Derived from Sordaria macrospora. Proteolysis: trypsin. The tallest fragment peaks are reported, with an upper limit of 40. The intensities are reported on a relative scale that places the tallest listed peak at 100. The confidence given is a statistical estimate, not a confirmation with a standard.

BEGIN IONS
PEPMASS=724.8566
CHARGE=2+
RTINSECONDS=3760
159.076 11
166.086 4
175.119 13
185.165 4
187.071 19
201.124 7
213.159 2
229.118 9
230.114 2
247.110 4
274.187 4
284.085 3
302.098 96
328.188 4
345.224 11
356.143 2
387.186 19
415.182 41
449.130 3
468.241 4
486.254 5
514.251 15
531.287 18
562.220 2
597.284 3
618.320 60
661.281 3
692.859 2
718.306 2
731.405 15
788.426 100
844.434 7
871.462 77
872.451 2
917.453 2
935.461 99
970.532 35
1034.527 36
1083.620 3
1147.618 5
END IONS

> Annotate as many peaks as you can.
- y1+, 175.119
- y2+, 274.187
- y3+, 345.224
- y5+, 531.287
- y6+, 618.320
- y7+, 731.405
- y8+, 788.426
- y9+, 935.461
- y10+, 1034.527
- y11+, 1147.618
- b2+, 187.071
- b3+, 302.098
- b4+, 415.182
- b5+, 514.251
- b6+, 661.281
- b7+, 718.306
- y9-CH4SO+, 871.462
- y9-H2O+, 917.453
- y10-CH4SO+, 970.532
- y11-CH4SO+, 1083.620
- b3-H2O+, 284.085
- b6-CH4SO+, 597.284
- a2+, 159.076
- a4+, 387.186
- a5+, 486.254
- prec-CH4SO++, 692.859
- int LV-CO, 185.165
- int LS, 201.124
- int LV, 213.159
- int DL, 229.118
- int VM[Oxidation], 247.110
- int DLV, 328.188

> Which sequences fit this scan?
DADLVM[Oxidation]GLSGEAVR, firm